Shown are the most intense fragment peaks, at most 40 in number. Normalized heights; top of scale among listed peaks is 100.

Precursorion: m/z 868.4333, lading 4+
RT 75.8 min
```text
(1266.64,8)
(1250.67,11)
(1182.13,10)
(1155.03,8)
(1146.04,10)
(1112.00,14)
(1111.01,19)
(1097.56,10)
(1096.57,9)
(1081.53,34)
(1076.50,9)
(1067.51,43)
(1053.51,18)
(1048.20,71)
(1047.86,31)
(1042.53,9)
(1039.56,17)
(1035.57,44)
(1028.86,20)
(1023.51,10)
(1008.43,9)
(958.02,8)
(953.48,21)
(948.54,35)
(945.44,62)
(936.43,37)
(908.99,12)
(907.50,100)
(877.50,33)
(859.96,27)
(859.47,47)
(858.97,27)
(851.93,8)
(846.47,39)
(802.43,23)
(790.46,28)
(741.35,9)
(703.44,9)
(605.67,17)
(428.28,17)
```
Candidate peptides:
#1 DLTGPMNENHGLNYTPLLYSRGNPGIMSPLAK - 90%
Mods: none; Elemental formula: C152H240N42O47S2; Theoretical neutral mass: 3469.7122 Da; Neutral mass: 3469.704 Da
Peak identities: y4 (428.28), y15^2 (802.43), y16^2 (858.97), y17^2 (907.50), y18^2 (958.02), y19^2 (1039.56), y20^2 (1096.57), y28^3 (1028.86), y29^3 (1047.86), y30^3 (1081.53), y16^2 13C (859.47), y29^3 13C (1048.20)

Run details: The biological material was derived from Homo sapiens. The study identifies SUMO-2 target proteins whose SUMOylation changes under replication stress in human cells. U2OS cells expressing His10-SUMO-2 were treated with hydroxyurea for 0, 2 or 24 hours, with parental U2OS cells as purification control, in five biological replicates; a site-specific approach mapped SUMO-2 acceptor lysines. Recorded for this sample: strain: U2OS; treatment: hydroxyurea; time: 2 h; extract: His10-SUMO-2 conjugate purification (denaturing). Proteins were digested with trypsin. Fragmentation technique: HCD.